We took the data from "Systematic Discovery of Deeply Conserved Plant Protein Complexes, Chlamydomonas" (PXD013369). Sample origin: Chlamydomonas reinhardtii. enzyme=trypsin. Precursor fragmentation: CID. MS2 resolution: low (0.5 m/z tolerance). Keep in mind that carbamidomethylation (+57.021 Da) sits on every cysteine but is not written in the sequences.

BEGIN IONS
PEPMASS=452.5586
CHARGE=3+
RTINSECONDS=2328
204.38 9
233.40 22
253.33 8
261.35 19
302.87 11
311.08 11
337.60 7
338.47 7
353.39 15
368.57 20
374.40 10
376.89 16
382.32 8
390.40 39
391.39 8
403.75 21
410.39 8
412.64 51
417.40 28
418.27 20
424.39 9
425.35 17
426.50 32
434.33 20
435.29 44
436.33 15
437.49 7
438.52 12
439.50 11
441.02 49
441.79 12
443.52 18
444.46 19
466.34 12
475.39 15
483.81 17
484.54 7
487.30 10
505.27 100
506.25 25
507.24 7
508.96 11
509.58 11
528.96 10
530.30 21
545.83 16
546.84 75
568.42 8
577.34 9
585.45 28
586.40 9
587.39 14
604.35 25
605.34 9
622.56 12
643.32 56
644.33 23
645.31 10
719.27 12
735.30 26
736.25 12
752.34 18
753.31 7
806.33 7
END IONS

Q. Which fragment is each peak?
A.
390.40  y4
505.27  y5
253.33  y5++
604.35  y6
302.87  y6++
719.27  y7
806.33  y8
403.75  y8++
528.96  y10++
585.45  y11++
752.34  b6
376.89  b6++
426.50  b7++
483.81  b8++
487.30  y5-H2O
391.39  y4 13C
506.25  y5 13C
753.31  b6 13C

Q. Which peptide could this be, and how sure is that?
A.
* WLHLSDVDGEGK (confidence 0.99)